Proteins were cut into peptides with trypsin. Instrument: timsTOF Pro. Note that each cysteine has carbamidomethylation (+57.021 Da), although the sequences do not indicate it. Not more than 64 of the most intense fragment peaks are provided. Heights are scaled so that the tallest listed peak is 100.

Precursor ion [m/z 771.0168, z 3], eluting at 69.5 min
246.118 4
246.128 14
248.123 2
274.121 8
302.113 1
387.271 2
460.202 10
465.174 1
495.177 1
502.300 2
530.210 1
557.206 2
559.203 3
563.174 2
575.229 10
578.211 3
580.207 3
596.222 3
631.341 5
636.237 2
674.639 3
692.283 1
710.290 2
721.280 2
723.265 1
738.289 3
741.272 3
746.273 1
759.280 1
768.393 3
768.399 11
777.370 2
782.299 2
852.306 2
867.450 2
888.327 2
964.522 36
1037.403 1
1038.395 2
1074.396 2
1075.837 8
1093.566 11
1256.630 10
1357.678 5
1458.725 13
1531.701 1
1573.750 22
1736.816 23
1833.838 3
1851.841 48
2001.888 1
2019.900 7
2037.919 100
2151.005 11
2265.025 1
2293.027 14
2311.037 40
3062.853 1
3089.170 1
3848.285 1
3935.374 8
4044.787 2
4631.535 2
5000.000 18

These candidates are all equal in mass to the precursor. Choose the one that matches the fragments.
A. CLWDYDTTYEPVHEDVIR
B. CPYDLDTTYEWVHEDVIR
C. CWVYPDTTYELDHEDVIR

A, i.e. CLWDYDTTYEPVHEDVIR. The b and y ions that match come to 18 for A, 5 for B and 5 for C.

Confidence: 0.99
Interpreted peaks: [(246.128, "a2"), (274.121, "b2"), (302.113, "int. WD"), (387.271, "y3"), (460.202, "b3"), (465.174, "int. WDY"), (502.300, "y4"), (575.229, "b4"), (580.207, "int. WDYD"), (631.341, "y5"), (738.289, "b5"), (768.399, "y6"), (964.522, "y8"), (1037.403, "b8-H2O"), (1093.566, "y9"), (1256.630, "y10"), (1357.678, "y11"), (1458.725, "y12"), (1573.750, "y13"), (1736.816, "y14"), (1833.838, "y15-H2O"), (1851.841, "y15"), (2019.900, "y16-H2O"), (2037.919, "y16"), (2151.005, "y17"), (2311.037, "parent")]